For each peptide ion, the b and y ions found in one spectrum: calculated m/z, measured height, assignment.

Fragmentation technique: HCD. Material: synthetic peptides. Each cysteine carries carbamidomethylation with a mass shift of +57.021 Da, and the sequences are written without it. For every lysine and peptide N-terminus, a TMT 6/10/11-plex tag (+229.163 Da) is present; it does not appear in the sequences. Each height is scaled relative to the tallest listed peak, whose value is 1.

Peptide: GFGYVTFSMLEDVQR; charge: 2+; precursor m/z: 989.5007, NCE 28
175.119: 0.34 (y1)
287.192: 0.19 (b1)
303.178: 0.07 (y2)
402.246: 1.00 (y3)
434.260: 0.24 (b2)
491.282: 0.13 (b3)
517.273: 0.25 (y4)
646.315: 0.05 (y5)
654.345: 0.28 (b4)
753.413: 0.30 (b5)
759.400: 0.07 (y6)
854.461: 0.16 (b6)
890.440: 0.05 (y7)
977.472: 0.12 (y8)
1001.529: 0.12 (b7)
1088.561: 0.07 (b8)
1124.541: 0.08 (y9)
1219.602: 0.05 (b9)
1225.588: 0.16 (y10)
1324.657: 0.08 (y11)
1461.729: 0.05 (b11)
1487.720: 0.02 (y12)
1544.741: 0.05 (y13)
1576.755: 0.11 (b12)
1691.810: 0.02 (y14)

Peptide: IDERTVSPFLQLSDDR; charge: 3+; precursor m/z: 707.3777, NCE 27
175.119: 0.32 (y1)
290.146: 1.00 (y2)
343.254: 0.02 (b1)
372.216: 0.06 (b4(2+))
422.740: 0.03 (b5(2+))
458.281: 0.69 (b2)
472.274: 0.02 (b6(2+))
492.205: 0.03 (y4)
515.790: 0.10 (b7(2+))
545.780: 0.04 (y9(2+))
587.324: 0.04 (b3)
605.289: 0.03 (y5)
637.851: 0.05 (b9(2+))
694.393: 0.10 (b10(2+))
733.348: 0.03 (y6)
758.422: 0.15 (b11(2+))
767.405: 0.08 (y13(2+))
814.964: 0.06 (b12(2+))
831.926: 0.82 (y14(2+))
846.432: 0.03 (y7)
858.480: 0.04 (b13(2+))
889.439: 0.02 (y15(2+))
915.994: 0.84 (b14(2+))
973.507: 0.22 (b15(2+))
1177.585: 0.02 (y10)

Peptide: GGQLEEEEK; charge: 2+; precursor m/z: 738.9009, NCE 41
287.192: 0.17 (b1)
344.213: 0.20 (b2)
376.276: 0.88 (y1)
472.272: 0.94 (b3)
505.318: 0.23 (y2)
585.356: 0.65 (b4)
634.361: 0.51 (y3)
714.398: 1.00 (b5)
763.404: 0.23 (y4)
843.441: 0.53 (b6)
892.446: 0.23 (y5)
972.484: 0.38 (b7)
1101.526: 0.43 (b8)

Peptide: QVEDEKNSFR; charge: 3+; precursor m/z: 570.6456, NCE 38
120.081: 0.13 (imm(F))
175.119: 0.54 (y1)
322.187: 0.06 (y2)
358.229: 0.35 (b1)
409.219: 0.06 (y3)
440.764: 0.19 (y5(2+))
457.297: 0.21 (b2)
505.285: 1.00 (y6(2+))
523.262: 0.05 (y4)
562.799: 0.22 (y7(2+))
586.340: 0.17 (b3)
594.337: 0.31 (b6(2+))
627.320: 0.11 (y8(2+))
651.359: 0.30 (b7(2+))
676.854: 0.33 (y9(2+))
694.875: 0.34 (b8(2+))
701.367: 0.57 (b4)
768.409: 0.38 (b9(2+))
830.409: 0.08 (b5)
1009.563: 0.03 (y6)

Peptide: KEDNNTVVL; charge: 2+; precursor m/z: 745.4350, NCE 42
132.102: 0.02 (y1)
231.170: 0.06 (y2)
473.274: 0.23 (b4(2+))
530.295: 1.00 (b5(2+))
580.819: 0.67 (b6(2+))
587.428: 0.06 (b1)
630.353: 0.10 (b7(2+))
679.888: 0.01 (b8(2+))
716.471: 0.02 (b2)
831.498: 0.06 (b3)
903.442: 0.03 (y8)
945.541: 0.04 (b4)
1059.583: 0.08 (b5)
1160.631: 0.04 (b6)

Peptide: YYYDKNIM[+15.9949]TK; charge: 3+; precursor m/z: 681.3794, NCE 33
369.225: 0.01 (y4(2+))
376.276: 0.55 (y1)
393.234: 0.51 (b1)
477.323: 0.23 (y2)
556.297: 0.18 (b2)
596.326: 0.23 (b5(2+))
604.875: 1.00 (y6(2+))
624.359: 0.13 (y3)
653.348: 0.34 (b6(2+))
662.389: 0.05 (y7(2+))
709.890: 0.27 (b7(2+))
719.360: 0.05 (b3)
737.443: 0.03 (y4)
743.921: 0.05 (y8(2+))
783.407: 0.04 (b8(2+))
825.452: 0.10 (y9(2+))
833.931: 0.01 (b9(2+))
834.387: 0.39 (b4)

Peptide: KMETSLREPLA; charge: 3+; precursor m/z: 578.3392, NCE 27
203.139: 0.16 (y2)
294.218: 0.72 (b1(2+))
300.192: 0.56 (y3)
359.738: 0.40 (b2(2+))
424.259: 1.00 (b3(2+))
429.234: 0.05 (y4)
474.783: 0.37 (b4(2+))
518.299: 0.42 (b5(2+))
574.841: 0.40 (b6(2+))
585.336: 0.05 (y5)
652.892: 0.12 (b7(2+))
698.420: 0.05 (y6)
717.413: 0.07 (b8(2+))
785.452: 0.07 (y7)
822.481: 0.05 (b10(2+))
886.499: 0.23 (y8)
1015.542: 0.09 (y9)
1146.582: 0.09 (y10)

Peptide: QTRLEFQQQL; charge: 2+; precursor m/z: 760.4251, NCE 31
132.102: 0.02 (y1)
260.160: 0.09 (y2)
358.229: 0.09 (b1)
388.219: 0.05 (y3)
429.256: 0.07 (b5(2+))
459.276: 0.02 (b2)
502.790: 0.03 (b6(2+))
516.278: 0.02 (y4)
566.819: 0.13 (b7(2+))
615.378: 0.04 (b3)
630.849: 0.42 (b8(2+))
663.346: 0.04 (y5)
694.878: 1.00 (b9(2+))
792.389: 0.02 (y6)
857.504: 0.12 (b5)
1004.573: 0.10 (b6)
1061.574: 0.06 (y8)
1132.631: 0.16 (b7)
1162.621: 0.08 (y9)
1260.690: 0.19 (b8)

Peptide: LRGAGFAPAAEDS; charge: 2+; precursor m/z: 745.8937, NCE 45
106.050: 0.27 (y1)
221.077: 0.32 (y2)
343.254: 0.21 (b1)
350.119: 0.02 (y3)
416.256: 0.66 (b6(2+))
421.157: 0.01 (y4)
451.774: 1.00 (b7(2+))
499.355: 0.18 (b2)
500.301: 0.94 (b8(2+))
535.819: 0.51 (b9(2+))
556.377: 0.03 (b3)
571.338: 0.07 (b10(2+))
589.246: 0.05 (y6)
627.414: 0.04 (b4)
635.859: 0.02 (b11(2+))
684.435: 0.29 (b5)
693.372: 0.02 (b12(2+))
831.504: 0.60 (b6)
902.541: 0.67 (b7)
999.594: 0.04 (b8)
1070.631: 0.07 (b9)
1141.668: 0.02 (b10)

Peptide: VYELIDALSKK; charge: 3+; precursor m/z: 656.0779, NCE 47
329.239: 1.00 (b1)
367.270: 0.02 (y2(2+))
376.276: 0.56 (y1)
410.786: 0.08 (y3(2+))
467.328: 0.07 (y4(2+))
492.302: 0.44 (b2)
502.847: 0.35 (y5(2+))
560.361: 0.05 (y6(2+))
616.903: 0.03 (y7(2+))
621.345: 0.99 (b3)
673.445: 0.04 (y8(2+))
733.534: 0.07 (y2)
734.429: 0.45 (b4)
820.566: 0.15 (y3)
933.650: 0.07 (y4)
962.540: 0.40 (b6)
1004.687: 0.07 (y5)
1033.577: 0.10 (b7)
1119.714: 0.09 (y6)
1146.661: 0.04 (b8)
1232.798: 0.03 (y7)